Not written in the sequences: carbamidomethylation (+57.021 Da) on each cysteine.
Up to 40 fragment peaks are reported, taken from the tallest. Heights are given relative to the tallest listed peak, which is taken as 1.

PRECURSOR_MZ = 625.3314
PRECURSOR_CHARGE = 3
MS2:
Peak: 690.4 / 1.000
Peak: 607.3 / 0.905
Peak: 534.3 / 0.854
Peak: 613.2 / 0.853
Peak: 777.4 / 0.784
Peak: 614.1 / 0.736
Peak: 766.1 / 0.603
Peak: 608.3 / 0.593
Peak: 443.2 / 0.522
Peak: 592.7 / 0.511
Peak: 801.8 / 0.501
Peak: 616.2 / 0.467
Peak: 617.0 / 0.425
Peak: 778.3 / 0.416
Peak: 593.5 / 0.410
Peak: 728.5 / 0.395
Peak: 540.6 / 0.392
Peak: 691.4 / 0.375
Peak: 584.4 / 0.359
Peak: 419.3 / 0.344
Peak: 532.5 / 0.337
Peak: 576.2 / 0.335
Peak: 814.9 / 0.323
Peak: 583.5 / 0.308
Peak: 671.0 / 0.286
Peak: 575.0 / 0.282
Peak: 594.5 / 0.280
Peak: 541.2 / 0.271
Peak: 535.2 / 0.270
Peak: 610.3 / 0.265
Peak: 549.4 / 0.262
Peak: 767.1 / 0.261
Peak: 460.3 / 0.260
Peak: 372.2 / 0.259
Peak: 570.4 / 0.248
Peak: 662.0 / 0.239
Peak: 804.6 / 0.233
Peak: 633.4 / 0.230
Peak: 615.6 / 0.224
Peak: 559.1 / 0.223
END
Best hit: TGNASQKPLSLSGVDFPR
Estimated probability: 0.99
Alternatives: none found
PTMs: none
Formula: C81H132N24O27
Bond coverage: 7 of 17
Source protein: carotenoid 9,10-dioxygenase (KP509_01G106600, A0A8T2VMP8)
Species: Ceratopteris richardii
Measured neutral mass: 1872.972 Da
Fragment matches: {"419.3": "y3", "534.3": "y4", "535.2": "y4+i", "541.2": "b6-18", "549.4": "b11^2", "559.1": "b6", "592.7": "b12^2", "633.4": "y5", "662.0": "b14-18^2", "671.0": "b14^2", "690.4": "y6", "691.4": "y6+i", "728.5": "b15^2", "766.1": "y14^2", "777.4": "y7", "778.3": "y7+i", "801.8": "y15^2 or b16^2"}

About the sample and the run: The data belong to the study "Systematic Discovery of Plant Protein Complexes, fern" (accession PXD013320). The origin of the sample is Ceratopteris richardii. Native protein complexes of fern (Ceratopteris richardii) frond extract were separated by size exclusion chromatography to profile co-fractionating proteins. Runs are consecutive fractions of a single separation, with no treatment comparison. The digest was prepared with trypsin. Recorded on Orbitrap Fusion. Fragment tolerance: 0.5 m/z.